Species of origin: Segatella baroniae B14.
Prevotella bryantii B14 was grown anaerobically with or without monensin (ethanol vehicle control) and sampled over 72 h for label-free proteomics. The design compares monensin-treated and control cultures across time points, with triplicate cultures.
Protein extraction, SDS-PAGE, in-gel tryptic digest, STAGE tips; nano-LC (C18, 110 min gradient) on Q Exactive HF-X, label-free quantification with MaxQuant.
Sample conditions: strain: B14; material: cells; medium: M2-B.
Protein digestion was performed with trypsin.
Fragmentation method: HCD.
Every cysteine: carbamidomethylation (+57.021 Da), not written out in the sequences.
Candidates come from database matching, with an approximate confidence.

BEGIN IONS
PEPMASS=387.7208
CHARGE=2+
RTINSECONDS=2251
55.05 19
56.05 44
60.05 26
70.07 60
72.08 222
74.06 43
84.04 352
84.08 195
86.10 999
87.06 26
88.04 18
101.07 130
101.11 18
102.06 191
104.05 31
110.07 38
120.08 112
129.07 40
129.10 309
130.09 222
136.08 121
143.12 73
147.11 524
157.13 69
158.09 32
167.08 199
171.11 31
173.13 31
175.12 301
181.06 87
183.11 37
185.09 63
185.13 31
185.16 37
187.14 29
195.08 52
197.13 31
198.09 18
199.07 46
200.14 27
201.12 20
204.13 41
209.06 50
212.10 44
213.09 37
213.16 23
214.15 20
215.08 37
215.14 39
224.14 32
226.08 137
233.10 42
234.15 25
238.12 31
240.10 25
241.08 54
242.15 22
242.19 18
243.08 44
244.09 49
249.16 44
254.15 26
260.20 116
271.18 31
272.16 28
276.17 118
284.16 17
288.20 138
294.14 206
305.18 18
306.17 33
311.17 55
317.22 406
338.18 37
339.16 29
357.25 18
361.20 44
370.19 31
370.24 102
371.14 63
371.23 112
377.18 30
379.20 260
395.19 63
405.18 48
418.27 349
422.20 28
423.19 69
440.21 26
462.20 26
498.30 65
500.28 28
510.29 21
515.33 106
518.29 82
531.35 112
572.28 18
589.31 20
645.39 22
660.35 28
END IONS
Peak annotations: 147.11 y1+ +K, 260.20 y2+ +L, 317.22 y3+ +G, 418.27 y4+ +T, 531.35 y5+ +L, 645.39 y6+ +N, 244.09 b2+ +EN, 129.10 y1-H2O+, 130.09 y1-NH3+, 242.19 y2-H2O+, 201.12 y4-NH3++, 226.08 b2-H2O+, 339.16 b3-H2O+, 440.21 b4-H2O+, 102.06 a1+, 254.15 int. LTG-H2O, 272.16 int. LTG, 74.06 immonium T, 84.04 immonium E-H2O, 84.08 immonium K-NH3, 86.10 immonium L/I, 87.06 immonium N, 101.11 immonium K
Candidates:
1. ENLTGLK (near certain, 99%)
Error: -1.6 ppm; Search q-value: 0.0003; Species: Segatella baroniae; Neutral mass: 773.427 Da